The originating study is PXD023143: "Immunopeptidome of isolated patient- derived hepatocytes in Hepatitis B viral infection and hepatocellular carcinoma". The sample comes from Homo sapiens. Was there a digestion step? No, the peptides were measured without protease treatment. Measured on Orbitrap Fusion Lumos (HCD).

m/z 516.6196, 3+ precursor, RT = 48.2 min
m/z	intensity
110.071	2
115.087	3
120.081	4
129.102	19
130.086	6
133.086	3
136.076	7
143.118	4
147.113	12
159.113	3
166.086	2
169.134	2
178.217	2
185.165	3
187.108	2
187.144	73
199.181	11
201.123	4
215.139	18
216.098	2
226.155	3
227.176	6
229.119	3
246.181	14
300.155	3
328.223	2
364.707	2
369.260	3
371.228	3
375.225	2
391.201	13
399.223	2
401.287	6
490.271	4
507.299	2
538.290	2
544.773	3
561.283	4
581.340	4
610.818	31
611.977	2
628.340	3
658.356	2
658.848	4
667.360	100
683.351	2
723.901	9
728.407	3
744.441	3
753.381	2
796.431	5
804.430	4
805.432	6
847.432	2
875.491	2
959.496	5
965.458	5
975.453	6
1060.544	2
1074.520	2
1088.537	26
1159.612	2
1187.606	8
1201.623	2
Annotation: 147.113: y1; 246.181: y2; 375.225: y3; 538.290: y4; 753.381: y6; 965.458: y8; 561.283: y9(2+); 610.818: y10(2+); 667.360: y11(2+); 723.901: y12(2+); 215.139: b2; 328.223: b3; 129.102: y1-18; 130.086: y1-17; 658.356: y11-18(2+); 658.848: y11-17(2+); 187.144: a2; 199.181: int. LI-28; 201.123: int. EV-28; 216.098: int. NT; 227.176: int. LI; 229.119: int. EV; 369.260: int. IVR; 136.076: imm. Y
Peptide: TLIVRPDNTYEVK (prob. 0.99)
Modified residues: none
Chemical formula: C69H114N18O22
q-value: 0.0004
Organism: Homo sapiens
Measured neutral mass: 1546.837 Da
Order not shown by the fragments: P6-D7, N8-T9